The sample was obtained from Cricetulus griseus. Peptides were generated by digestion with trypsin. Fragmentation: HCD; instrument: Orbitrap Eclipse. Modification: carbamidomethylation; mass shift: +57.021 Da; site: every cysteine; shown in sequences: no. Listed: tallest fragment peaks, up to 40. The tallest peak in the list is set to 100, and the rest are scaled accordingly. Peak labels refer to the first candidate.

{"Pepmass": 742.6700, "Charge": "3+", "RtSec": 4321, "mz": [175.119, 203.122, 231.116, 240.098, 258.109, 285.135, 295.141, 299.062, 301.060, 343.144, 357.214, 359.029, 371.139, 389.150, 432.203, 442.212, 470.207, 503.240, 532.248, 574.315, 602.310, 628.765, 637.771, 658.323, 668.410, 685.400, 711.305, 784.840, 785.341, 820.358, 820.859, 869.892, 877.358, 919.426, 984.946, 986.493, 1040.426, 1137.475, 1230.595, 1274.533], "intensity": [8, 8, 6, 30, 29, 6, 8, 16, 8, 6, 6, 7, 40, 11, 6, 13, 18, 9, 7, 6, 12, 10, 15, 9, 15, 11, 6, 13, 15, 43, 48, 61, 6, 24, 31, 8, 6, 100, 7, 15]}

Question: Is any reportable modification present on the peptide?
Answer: No, none.

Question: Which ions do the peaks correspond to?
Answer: 175.119 [y1], 532.248 [y6], 877.358 [y9], 1040.426 [y10], 1137.475 [y11], 1274.533 [y12], 637.771 [y12++], 711.305 [y13++], 784.840 [y14++], 820.358 [y15++], 869.892 [y16++], 919.426 [y17++], 984.946 [y18++], 258.109 [b2], 389.150 [b3], 658.323 [b6], 628.765 [y12-H2O++], 240.098 [b2-H2O], 371.139 [b3-H2O], 470.207 [b4-H2O], 203.122 [internal-MV-CO], 231.116 [internal-MV], 285.135 [internal-FH], 432.203 [internal-FFH], 503.240 [internal-AFFH], 785.341 [y14++ isotope], 820.859 [y15++ isotope]

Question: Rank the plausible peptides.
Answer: EQMVVAFFHPYCNAGGGGER (99%)

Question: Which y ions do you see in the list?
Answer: y1, y6, y9, y10, y11, y12, y13, y14, y15, y16, y17 and y18.

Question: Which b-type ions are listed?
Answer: b2, b3 and b6.